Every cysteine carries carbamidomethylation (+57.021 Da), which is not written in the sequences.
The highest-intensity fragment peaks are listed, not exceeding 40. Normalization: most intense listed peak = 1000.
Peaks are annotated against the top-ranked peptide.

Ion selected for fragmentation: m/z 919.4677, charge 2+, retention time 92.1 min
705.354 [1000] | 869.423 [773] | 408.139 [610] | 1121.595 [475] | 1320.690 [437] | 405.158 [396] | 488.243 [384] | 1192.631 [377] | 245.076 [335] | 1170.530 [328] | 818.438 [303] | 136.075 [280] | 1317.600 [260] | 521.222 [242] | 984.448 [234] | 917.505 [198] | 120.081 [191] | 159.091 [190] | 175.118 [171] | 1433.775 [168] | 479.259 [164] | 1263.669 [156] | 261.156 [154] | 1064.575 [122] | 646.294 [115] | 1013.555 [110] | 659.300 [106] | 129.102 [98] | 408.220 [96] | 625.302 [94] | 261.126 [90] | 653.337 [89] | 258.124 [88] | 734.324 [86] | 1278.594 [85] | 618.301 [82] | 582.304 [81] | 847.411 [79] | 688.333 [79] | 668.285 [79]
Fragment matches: y2 +NK 261.156 | y3 +F 408.220 | y4 +A 479.259 | y6 +PE 705.354 | y7 +L 818.438 | y8 +V 917.505 | y9 +F 1064.575 | y10 +G 1121.595 | y11 +A 1192.631 | y12 +A 1263.669 | y13 +G 1320.690 | y14 +L 1433.775 | b2 +WA 258.124 | b3 +M[Oxidation] 405.158 | b6 +LGA 646.294 | y1-H2O 129.102 | y6-NH3 688.333 | b6-CH4SO 582.304 | b7-CH4SO 653.337 | a6 618.301 | internal-M[Oxidation]L 261.126 | immonium F 120.081 | immonium W 159.091
Possible sequences:
1. WAM[Oxidation]LGAAGFVLPEAFNK: 0.99
PTMs: oxidation on M3 | Monoisotopic mass: 1836.9233 Da | Mass error: -1.3 ppm | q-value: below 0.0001 | Protein's organism: Marchantia polymorpha | Neutral mass: 1836.921 Da | Order not shown by the fragments: W1-A2, P12-E13, N16-K17
Probable co-eluting peptide: DEYLFWDPFHPTDR (2+, m/z 919.41): y1 175.118 | b2 245.076 | b3 408.139 | y4 488.243 | b4 521.222 | y5 625.302 | b5 668.285 | y7 869.423 | y8 984.448 | y9 1170.530 | y10 1317.600

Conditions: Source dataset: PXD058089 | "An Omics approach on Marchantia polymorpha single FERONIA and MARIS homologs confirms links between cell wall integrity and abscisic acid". The analysed material came from Marchantia polymorpha. Sample details: run type: fraction series; material: thallus with rhizoids; pooled conditions: Tak-1, Tak-2, Mpfer-1, Mpmri-1; extract: strong cation exchange fractionation; fraction: SCX fraction 8. Proteolysis was carried out with trypsin. Fragmentation by HCD; spectra measured on Q Exactive Plus.